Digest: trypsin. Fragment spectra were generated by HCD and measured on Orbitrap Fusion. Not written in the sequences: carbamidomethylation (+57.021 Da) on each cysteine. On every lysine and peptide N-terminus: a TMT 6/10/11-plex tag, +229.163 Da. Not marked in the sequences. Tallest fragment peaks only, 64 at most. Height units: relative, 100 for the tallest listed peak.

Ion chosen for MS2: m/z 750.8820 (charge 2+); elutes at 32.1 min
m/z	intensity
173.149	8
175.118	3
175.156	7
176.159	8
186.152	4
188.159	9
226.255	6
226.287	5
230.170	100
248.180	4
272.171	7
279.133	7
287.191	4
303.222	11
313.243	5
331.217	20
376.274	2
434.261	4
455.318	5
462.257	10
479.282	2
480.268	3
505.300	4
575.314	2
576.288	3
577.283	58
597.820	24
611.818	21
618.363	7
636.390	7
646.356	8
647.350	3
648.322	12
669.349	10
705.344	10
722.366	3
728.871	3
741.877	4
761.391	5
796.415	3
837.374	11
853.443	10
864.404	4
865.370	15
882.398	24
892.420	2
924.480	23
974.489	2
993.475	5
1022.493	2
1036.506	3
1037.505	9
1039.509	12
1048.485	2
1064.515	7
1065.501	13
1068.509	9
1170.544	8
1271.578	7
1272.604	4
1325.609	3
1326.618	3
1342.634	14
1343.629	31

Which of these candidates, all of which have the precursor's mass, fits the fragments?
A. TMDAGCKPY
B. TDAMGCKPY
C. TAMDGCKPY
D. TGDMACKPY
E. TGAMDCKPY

A, that is, TMDAGCKPY. How many b and y ions match? 14 for A, 10 for B, 10 for C, 8 for D and 8 for E.

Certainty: very strong
Fragment assignments:
230.170	cleaved tag
279.133	y2
303.222	a1
331.217	b1
434.261	a2
462.257	b2
575.314	internal GCK
577.283	b3
611.818	b7²⁺
636.390	y3
646.356	internal AGCK
648.322	b4
705.344	b5
741.877	parent-H2O²⁺
796.415	y4
837.374	a6
853.443	y5
865.370	b6
924.480	y6
1039.509	y7
1170.544	y8